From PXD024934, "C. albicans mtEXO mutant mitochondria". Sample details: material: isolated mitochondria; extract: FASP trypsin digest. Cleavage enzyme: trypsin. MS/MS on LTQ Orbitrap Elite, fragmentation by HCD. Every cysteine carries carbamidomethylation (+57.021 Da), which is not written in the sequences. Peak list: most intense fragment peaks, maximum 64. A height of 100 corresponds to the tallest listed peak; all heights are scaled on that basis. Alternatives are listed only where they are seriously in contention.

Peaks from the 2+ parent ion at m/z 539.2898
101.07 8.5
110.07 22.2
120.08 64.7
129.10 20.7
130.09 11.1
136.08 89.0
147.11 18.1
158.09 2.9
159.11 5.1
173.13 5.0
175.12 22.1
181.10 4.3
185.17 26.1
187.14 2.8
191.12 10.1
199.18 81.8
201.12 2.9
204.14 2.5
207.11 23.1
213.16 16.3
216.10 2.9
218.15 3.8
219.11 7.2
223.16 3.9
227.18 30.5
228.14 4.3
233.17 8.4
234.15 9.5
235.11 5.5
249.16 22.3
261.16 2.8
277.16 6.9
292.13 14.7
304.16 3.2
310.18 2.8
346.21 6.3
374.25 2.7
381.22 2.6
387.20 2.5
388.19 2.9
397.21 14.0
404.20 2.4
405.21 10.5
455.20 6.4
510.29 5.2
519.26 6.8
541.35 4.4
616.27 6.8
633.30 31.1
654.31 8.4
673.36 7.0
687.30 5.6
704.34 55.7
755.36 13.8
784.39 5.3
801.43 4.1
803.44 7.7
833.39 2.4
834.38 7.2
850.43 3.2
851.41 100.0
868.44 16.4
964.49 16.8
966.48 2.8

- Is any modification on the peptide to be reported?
  No.

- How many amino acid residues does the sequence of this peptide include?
  Number of residues: 9.

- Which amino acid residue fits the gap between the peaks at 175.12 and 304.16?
  That is a gap of 129.04, so it matches glutamate (E) (residue mass 129.04).

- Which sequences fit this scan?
  LLFANNTER 0.99

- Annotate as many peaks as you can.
  120.08 is imm. F | 158.09 is y1-NH3 | 175.12 is y1 | 191.12 is internal-FA-CO | 199.18 is a2 | 216.10 is internal-NT | 219.11 is internal-FA | 227.18 is b2 | 233.17 is internal-LF-CO | 261.16 is internal-LF | 304.16 is y2 | 374.25 is b3 | 387.20 is y3-H2O | 388.19 is y3-NH3 | 405.21 is y3 | 519.26 is y4 | 616.27 is y5-NH3 | 633.30 is y5 | 687.30 is y6-NH3 | 704.34 is y6 | 833.39 is y7-H2O | 834.38 is y7-NH3 | 851.41 is y7 | 964.49 is y8

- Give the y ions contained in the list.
  y1, y2, y3, y4, y5, y6, y7 and y8.